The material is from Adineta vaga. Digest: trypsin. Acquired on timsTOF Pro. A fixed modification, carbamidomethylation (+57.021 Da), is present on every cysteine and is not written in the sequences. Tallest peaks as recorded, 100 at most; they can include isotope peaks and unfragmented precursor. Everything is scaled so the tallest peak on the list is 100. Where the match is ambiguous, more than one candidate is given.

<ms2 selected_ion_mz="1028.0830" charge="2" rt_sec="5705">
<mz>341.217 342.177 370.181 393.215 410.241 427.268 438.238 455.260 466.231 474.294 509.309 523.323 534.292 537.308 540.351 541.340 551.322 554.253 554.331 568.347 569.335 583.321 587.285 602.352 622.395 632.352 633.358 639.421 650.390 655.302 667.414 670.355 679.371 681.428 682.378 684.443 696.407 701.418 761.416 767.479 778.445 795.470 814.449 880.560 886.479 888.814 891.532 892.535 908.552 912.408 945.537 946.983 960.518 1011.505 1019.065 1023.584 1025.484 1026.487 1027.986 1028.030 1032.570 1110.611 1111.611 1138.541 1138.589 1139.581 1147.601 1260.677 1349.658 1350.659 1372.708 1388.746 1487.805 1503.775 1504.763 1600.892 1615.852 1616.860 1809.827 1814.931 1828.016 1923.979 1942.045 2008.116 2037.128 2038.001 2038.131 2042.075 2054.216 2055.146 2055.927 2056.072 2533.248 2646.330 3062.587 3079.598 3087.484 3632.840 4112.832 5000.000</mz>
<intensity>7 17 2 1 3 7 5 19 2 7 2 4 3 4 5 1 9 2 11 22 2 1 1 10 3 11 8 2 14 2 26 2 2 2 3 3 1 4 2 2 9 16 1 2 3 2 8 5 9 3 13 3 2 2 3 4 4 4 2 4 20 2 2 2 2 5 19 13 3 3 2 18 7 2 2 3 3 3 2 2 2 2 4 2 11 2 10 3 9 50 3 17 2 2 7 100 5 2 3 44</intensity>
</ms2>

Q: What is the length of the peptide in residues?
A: Length: 18 residues.

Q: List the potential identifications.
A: LNNLLVQLDSPFVQDVLK - very high

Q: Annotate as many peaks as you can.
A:
  341.22 int. NLL
  342.18 b3
  427.27 a4
  438.24 b4-NH3
  455.26 b4
  474.29 y4
  540.35 a5
  551.32 b5-NH3
  568.35 b5
  587.29 int. PFVQD
  602.35 y5
  639.42 a6
  650.39 b6-NH3
  667.41 b6
  701.42 y6
  767.48 a7
  778.45 b7-NH3
  795.47 b7
  880.56 a8
  891.53 b8-NH3
  892.54 b8-NH3+i
  908.55 b8
  945.54 y8
  1019.07 parent-H2O^2
  1023.58 b9
  1032.57 y9
  1110.61 b10
  1111.61 b10+i
  1147.60 y10
  1260.68 y11
  1388.75 y12
  1487.81 y13
  1600.89 y14
  1828.02 y16
  1942.05 y17
  2055.15 parent

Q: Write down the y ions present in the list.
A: y4, y5, y6, y8, y9, y10, y11, y12, y13, y14, y16 and y17.

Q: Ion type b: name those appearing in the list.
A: b3, b4, b5, b6, b7, b8, b9 and b10.

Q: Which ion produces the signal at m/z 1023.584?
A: The annotation at m/z 1023.584 is b9, which stands for the first 9 residues (LNNLLVQLD), charge 1+.